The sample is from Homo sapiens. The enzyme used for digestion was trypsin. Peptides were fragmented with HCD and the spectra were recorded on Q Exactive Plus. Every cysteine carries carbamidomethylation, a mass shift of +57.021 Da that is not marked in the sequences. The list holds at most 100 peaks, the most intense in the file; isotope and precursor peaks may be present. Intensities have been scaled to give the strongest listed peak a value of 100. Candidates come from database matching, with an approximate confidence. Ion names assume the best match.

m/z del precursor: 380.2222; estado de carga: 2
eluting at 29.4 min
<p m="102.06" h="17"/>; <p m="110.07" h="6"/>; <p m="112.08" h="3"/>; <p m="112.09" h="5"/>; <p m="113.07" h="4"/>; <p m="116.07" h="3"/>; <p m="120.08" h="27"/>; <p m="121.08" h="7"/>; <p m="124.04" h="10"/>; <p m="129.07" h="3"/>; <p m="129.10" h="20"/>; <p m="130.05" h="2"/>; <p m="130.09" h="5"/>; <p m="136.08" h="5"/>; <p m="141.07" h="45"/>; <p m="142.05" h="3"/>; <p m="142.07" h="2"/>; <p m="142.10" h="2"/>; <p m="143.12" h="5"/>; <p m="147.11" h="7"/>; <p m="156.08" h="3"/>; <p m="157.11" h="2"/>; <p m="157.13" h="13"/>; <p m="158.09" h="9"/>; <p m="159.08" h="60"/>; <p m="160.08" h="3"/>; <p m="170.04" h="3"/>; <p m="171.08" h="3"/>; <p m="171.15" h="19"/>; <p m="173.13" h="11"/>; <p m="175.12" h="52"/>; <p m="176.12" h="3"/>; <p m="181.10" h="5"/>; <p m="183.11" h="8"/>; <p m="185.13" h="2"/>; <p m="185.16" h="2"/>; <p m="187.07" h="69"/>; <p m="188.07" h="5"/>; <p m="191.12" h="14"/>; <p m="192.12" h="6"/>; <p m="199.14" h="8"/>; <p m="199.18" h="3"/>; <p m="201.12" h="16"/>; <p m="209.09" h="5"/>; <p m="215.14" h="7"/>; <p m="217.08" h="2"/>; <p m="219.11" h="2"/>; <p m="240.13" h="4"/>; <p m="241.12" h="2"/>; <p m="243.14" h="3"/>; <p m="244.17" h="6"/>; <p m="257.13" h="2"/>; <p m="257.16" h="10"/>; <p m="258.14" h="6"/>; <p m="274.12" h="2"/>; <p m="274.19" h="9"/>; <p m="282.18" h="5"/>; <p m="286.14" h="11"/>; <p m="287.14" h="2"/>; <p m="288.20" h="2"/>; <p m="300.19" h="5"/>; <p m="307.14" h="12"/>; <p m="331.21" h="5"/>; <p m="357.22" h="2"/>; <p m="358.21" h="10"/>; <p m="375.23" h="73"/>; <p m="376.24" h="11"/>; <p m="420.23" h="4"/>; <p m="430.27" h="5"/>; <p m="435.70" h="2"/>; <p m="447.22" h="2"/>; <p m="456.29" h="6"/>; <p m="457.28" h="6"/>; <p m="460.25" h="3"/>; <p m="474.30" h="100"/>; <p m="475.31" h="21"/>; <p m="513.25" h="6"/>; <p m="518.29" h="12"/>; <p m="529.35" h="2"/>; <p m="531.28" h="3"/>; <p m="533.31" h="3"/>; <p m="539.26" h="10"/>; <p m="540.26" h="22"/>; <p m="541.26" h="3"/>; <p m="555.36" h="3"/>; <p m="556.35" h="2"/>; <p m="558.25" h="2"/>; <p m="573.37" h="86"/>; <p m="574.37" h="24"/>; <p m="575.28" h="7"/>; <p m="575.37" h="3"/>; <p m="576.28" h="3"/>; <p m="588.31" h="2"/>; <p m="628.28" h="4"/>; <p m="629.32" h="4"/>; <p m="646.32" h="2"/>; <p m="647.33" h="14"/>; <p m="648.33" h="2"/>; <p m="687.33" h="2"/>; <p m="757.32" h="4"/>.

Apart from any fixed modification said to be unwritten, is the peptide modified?
The answer is no.

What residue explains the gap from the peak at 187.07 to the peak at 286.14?
For a gap of 99.07, the match is valine (V), with residue mass 99.07.

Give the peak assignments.
175.12 -> y1 +R | 274.19 -> y2 +V | 375.23 -> y3 +T | 474.30 -> y4 +V | 573.37 -> y5 +V | 187.07 -> b2 +GE | 286.14 -> b3 +V | 157.11 -> y1-H2O | 158.09 -> y1-NH3 | 257.16 -> y2-NH3 | 357.22 -> y3-H2O | 358.21 -> y3-NH3 | 456.29 -> y4-H2O | 457.28 -> y4-NH3 | 555.36 -> y5-H2O | 556.35 -> y5-NH3 | 159.08 -> a2 | 258.14 -> a3 | 171.15 -> VV-CO internal | 173.13 -> VT-CO internal | 183.11 -> VT-H2O internal | 199.14 -> VV internal | 201.12 -> VT internal | 282.18 -> VVT-H2O internal | 300.19 -> VVT internal | 102.06 -> E immonium | 112.09 -> R-NH3 immonium | 160.08 -> a2+i | 176.12 -> y1+i | 188.07 -> b2+i | 376.24 -> y3+i | 475.31 -> y4+i | 574.37 -> y5+i | 575.37 -> y5+2i

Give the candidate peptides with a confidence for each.
#1 GEVVTVR, very high